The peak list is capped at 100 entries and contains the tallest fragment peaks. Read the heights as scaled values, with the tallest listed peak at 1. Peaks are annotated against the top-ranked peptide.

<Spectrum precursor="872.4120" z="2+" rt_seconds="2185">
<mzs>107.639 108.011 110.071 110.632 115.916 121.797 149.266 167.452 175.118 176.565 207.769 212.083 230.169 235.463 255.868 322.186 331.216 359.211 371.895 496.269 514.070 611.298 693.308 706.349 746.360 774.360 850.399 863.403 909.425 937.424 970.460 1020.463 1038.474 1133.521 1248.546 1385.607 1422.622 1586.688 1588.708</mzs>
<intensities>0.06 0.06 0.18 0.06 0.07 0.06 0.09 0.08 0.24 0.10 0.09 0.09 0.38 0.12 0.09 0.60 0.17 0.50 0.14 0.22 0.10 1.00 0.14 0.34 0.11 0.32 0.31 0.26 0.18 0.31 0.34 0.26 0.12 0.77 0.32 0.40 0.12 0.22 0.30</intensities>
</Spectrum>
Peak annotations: y1 175.118, y2 322.186, y6 706.349, y8 970.460, y9 1133.521, y10 1248.546, y11 1385.607, y11 2+ 693.308, b1 359.211, b2 496.269, b3 611.298, b4 774.360, b5 937.424, b6 1038.474, b10 1422.622, b6-H2O 1020.463, a1 331.216, a4 746.360, a5 909.425, precursor-H2O 2+ 863.403, imm H 110.071, intact tag 230.169
Best hit: [TMT6plex]-EHDYYTPTGEFR
P(correct): 99%
PTMs: a TMT 6/10/11-plex tag on the N-terminus
Molecular formula: C76[13C]4H111N18[15N]O25
Mass error: -0.5 ppm
Matched intensity: 78%
Neutral mass: 1742.809 Da
Order taken from the database: P7-E10

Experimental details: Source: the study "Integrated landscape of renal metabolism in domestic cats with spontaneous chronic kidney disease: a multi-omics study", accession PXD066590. The sample was obtained from Felis catus. Conditions of this sample: material: kidney cortex. Peptides were produced with trypsin as the protease. Data were collected on Orbitrap Fusion Lumos.